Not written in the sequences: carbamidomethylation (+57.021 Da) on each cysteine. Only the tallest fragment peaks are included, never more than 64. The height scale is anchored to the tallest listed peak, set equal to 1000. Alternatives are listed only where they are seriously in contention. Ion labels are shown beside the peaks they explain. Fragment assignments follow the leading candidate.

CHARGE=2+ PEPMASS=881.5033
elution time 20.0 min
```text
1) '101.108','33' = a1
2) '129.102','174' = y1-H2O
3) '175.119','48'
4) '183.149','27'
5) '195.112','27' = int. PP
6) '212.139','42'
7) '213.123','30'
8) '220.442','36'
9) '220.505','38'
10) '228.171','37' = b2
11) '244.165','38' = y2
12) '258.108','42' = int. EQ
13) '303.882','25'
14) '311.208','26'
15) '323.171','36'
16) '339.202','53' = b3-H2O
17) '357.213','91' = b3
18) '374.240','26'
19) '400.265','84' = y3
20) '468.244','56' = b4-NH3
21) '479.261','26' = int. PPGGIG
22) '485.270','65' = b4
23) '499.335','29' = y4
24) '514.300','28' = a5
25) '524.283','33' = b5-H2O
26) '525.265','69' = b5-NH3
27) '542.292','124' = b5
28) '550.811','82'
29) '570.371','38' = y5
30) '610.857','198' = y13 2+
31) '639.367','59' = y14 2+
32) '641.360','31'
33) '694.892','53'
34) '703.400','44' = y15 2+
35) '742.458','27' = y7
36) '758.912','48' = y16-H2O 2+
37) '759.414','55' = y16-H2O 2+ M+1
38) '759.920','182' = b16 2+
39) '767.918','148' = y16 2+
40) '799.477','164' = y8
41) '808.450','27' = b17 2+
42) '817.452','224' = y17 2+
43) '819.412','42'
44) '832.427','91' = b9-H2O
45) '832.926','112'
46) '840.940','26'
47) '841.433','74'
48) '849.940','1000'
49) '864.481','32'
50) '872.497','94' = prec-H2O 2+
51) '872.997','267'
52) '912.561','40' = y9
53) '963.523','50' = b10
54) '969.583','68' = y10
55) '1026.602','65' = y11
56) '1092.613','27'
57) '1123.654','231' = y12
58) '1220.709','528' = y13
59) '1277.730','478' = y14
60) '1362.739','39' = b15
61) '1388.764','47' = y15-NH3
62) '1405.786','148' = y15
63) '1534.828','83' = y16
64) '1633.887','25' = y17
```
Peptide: KVEQGPPGGIGTAAVRPK
ID confidence: 0.99
Modifications: none
Explained intensity: 67%
Cleavages seen: 16 of 17
Source protein: Muscular LMNA-interacting protein (MLIP, Q5VWP3)
Protein positions: 156-173
Protein's organism: Homo sapiens
Neutral mass: 1760.992 Da

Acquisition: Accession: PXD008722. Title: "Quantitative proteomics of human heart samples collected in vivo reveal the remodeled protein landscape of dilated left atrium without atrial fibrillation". The sample under study is from Homo sapiens. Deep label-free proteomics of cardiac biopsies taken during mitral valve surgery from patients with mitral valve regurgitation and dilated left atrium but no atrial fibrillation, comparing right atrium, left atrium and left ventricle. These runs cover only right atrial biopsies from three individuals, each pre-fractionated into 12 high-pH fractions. Conditions of this sample: material: right atrium biopsy; clinical group: mitral valve regurgitation; fraction: 12. For digestion, trypsin was used. Tandem mass spectra were obtained on Q Exactive by means of HCD fragmentation.